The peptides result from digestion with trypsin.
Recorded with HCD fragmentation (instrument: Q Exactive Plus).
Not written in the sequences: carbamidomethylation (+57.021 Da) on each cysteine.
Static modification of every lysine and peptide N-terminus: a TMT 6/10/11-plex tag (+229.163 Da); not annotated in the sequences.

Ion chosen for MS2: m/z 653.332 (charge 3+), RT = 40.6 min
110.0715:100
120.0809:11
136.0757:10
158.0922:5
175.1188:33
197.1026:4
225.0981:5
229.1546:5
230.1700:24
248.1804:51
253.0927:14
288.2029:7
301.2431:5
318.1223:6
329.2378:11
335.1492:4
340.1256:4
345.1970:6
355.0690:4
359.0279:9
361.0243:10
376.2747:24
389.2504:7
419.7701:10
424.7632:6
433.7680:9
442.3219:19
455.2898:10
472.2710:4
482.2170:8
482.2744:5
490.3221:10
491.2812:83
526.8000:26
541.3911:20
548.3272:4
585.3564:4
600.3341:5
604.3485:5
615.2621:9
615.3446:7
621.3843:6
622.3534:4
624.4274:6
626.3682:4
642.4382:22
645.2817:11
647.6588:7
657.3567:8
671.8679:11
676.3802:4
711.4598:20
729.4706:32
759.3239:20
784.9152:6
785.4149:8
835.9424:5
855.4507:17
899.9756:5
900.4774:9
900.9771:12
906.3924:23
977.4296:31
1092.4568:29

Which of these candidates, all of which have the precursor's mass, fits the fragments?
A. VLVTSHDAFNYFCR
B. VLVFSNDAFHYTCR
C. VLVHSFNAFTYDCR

The peptide is VLVTSHDAFNYFCR (A).

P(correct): 99%
Peak identities: 110.0715 is immonium H; 491.2812 is b7++; 175.1188 is y1; 729.4706 is b5; 977.4296 is y7; 1092.4568 is y8; 526.8000 is b8++; 230.1700 is whole tag; 906.3924 is y6; 642.4382 is b4; 541.3911 is b3; 759.3239 is y5; 711.4598 is b5-H2O; 442.3219 is b2; 253.0927 is int HD; 120.0809 is immonium F; 329.2378 is b1; 645.2817 is y4; 136.0757 is immonium Y; 615.2621 is y9++; 433.7680 is b6++; 657.3567 is b10++; 482.2170 is y3; 647.6588 is prec-NH3+++; 624.4274 is b4-H2O; 424.7632 is b6-H2O++; 318.1223 is y2-NH3; 225.0981 is int SH; 482.2744 is b7-H2O++; 158.0922 is y1-NH3; 600.3341 is b9++; 301.2431 is a1; 335.1492 is y2; 197.1026 is int SH-CO; 340.1256 is int SHD